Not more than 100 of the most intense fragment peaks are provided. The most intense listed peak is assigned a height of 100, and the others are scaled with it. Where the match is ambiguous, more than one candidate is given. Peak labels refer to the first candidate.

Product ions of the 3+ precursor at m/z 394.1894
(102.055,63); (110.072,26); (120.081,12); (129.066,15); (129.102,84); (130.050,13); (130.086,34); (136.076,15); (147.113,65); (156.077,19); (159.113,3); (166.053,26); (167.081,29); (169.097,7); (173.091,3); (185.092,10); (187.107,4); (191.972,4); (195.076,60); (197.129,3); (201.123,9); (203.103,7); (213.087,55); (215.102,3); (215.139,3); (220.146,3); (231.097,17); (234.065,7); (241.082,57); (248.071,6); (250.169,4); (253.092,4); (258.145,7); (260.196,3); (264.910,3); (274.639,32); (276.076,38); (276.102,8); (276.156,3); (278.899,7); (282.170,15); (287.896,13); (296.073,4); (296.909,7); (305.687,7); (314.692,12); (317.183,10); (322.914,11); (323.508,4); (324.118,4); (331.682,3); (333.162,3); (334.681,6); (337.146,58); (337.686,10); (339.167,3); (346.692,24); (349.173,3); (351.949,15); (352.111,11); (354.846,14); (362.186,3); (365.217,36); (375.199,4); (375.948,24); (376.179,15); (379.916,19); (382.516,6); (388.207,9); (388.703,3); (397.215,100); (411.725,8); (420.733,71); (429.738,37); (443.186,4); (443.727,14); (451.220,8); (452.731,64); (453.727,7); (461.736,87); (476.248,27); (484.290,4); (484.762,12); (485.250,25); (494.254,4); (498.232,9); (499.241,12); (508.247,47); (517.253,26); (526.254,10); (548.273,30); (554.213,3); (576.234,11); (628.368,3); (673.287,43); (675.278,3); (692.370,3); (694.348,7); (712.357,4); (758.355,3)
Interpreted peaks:
- 147.113: y1+
- 260.196: y2+
- 282.170: y4++
- 692.370: y5+
- 346.692: y5++
- 397.215: y6++
- 461.736: y7++
- 526.254: y8++
- 129.102: y1-H2O+
- 130.086: y1-NH3+
- 250.169: y4-CH4SO++
- 314.692: y5-CH4SO++
- 337.686: y5-H2O++
- 365.217: y6-CH4SO++
- 388.207: y6-H2O++
- 388.703: y6-NH3++
- 429.738: y7-CH4SO++
- 452.731: y7-H2O++
- 517.253: y8-H2O++
- 241.082: b2-H2O+
- 102.055: a1+
- 231.097: a2+
Assignment: EEETERM(ox)LK
P(correct): 0.99
Formula: C47H81N13O20S; Monoisotopic mass: 1179.5442 Da; Mass error: +1.9 ppm; Intensity explained: 42%; Backbone bonds with an ion: 7 of 8; From protein: Exosome complex exonuclease RRP44 (DIS3, Q9Y2L1); Organism: Homo sapiens; Observed mass: 1179.546 Da

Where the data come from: The sample derives from Homo sapiens. The sample: material: colorectal tissue, microdissected cells (FFPE); clinical group: adenoma. The digest was prepared with trypsin. Fragment ions were generated by HCD.